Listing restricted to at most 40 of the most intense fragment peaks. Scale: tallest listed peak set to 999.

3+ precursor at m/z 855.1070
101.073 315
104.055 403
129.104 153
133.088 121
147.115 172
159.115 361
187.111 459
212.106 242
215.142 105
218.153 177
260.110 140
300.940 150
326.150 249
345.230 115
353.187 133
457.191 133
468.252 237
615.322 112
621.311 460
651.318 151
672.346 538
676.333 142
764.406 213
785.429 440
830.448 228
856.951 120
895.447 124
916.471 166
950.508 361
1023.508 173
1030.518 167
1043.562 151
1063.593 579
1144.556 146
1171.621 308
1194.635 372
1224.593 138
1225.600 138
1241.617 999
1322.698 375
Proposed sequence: SVLPTHSIDLMQPNNMLGFSYAK
Match confidence: almost certain, 99%
Mods: none; Intensity explained: 81%; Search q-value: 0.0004; Taxon: Carnobacterium divergens; Residues whose order the peaks leave open: S1-V2, L3-D9, S20-Y21
Assignments:
  147.12 y1+
  218.15 y2+
  468.25 y4+
  615.32 y5+
  672.35 y6+
  785.43 y7+
  916.47 y8+
  1030.52 y9+
  1144.56 y10+
  1241.62 y11+
  621.31 y11++
  187.11 b2+
  950.51 b9+
  1063.59 b10+
  1194.64 b11+
  1322.70 b12+
  129.10 y1-H2O+
  1224.59 y11-NH3+
  676.33 y12-H2O++
  159.12 a2+
  212.11 internal PN
  260.11 internal MQ
  326.15 internal THS
  457.19 internal PNNM
  651.32 internal PTHSID
  101.07 immonium Q
  104.06 immonium M
  1225.60 y11-NH3+ 13C

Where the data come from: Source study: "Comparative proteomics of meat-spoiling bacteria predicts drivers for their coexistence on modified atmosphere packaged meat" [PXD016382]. enzyme=trypsin. The mass spectrometer used was Q Exactive HF-X, with HCD as the fragmentation method.